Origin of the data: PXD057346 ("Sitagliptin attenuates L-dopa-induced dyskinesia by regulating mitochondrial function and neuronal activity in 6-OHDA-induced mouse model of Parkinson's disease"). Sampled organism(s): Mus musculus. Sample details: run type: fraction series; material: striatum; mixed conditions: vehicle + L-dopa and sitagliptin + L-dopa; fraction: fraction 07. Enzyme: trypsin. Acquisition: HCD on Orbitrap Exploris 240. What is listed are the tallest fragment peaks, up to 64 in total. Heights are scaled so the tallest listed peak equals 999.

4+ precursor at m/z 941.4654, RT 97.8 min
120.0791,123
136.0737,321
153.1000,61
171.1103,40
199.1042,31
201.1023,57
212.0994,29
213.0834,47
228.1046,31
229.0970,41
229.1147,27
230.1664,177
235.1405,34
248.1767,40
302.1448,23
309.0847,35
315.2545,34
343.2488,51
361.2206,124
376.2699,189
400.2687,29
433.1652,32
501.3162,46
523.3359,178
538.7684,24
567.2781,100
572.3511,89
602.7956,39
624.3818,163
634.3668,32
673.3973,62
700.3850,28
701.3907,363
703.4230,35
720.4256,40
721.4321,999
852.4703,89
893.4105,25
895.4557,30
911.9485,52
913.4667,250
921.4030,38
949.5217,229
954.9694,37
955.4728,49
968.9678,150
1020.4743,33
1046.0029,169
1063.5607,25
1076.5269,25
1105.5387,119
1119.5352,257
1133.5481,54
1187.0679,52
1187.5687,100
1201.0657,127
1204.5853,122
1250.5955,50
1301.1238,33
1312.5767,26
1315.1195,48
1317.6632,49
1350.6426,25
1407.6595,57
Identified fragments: 376.27 is y1 +K[TMT6plex], 523.34 is y2 +F, 624.38 is y3 +T, 721.43 is y4 +P, 361.22 is y4++, 852.47 is y5 +M, 949.52 is y6 +P, 1063.56 is y7 +N, 343.25 is b1 +[TMT6plex]-I, 400.27 is b2 +G, 501.32 is b3 +T, 572.35 is b4 +A, 701.39 is b5 +E, 913.47 is b7 +PD, 1076.53 is b8 +Y, 1133.55 is b9 +G, 1204.59 is b10 +A, 1317.66 is b11 +L, 911.95 is b15++, 968.97 is b16++ +N, 1046.00 is b18++ +PG, 1119.54 is b19++ +F, 1201.07 is b20++ +Y, 1250.60 is b21++ +V, 1315.12 is b22++ +E, 1350.64 is b23++ +A, 1407.66 is b24++ +N, 703.42 is y4-H2O, 895.46 is b7-H2O, 315.25 is a1, 673.40 is a5, 171.11 is int(PT-CO), 199.10 is int(PT), 201.10 is int(PM-CO), 212.10 is int(NP), 213.08 is int(PD), 229.10 is int(PM), 229.11 is int(VE), 302.14 is int(PGF), 433.17 is int(PDYG), 120.08 is imm(F), 136.07 is imm(Y), 230.17 is whole tag
Sequence: [TMT6plex]-IGTAEPDYGALYEGRNPGFYVEANPMPTFK[TMT6plex]
Est. probability: 99%
Molecular formula: C167[13C]8H258N38[15N]2O50S; Theoretical neutral mass: 3761.8805 Da; Error: -12.8 ppm; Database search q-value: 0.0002; Protein: 1-phosphatidylinositol 4,5-bisphosphate phosphodiesterase gamma-1 (Plcg1, Q62077); Species: Mus musculus; Residues the ladder does not order: P6-D7, Y12-R15, P17-G18